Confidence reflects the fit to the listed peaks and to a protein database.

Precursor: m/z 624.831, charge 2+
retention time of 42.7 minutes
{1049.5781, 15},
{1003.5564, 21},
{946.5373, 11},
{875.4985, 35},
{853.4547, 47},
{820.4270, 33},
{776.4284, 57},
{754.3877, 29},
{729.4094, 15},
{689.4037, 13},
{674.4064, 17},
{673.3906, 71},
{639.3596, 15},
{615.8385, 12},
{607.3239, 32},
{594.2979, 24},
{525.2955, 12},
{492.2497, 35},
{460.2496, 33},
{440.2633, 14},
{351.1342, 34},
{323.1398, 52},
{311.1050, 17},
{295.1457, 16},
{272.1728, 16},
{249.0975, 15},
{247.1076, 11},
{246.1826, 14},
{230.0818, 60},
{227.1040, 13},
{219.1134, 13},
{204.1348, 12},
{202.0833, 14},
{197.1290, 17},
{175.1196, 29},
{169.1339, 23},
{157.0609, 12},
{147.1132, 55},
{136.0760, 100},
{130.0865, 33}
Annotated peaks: 157.06 b2-H2O; 175.12 y1; 689.40 y6; 776.43 y7; 875.50 y8; 946.54 y9; 1003.56 y10
Match: SSAGAVSSQSIVR 99%
Modifications: none
Molecular formula: C50H89N17O20
Monoisotopic mass: 1247.6470 Da
Matched intensity: 16%
Taxon: Bombyx mori
Peptide ends: one end was not made by the enzyme

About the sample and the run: Species sampled: Bombyx mori. Sample details: material: whole animal; time: pupa, day 3 post-pupation; stage: pupa. The peptides result from digestion with trypsin. MS/MS on Orbitrap Exploris 480, fragmentation by HCD.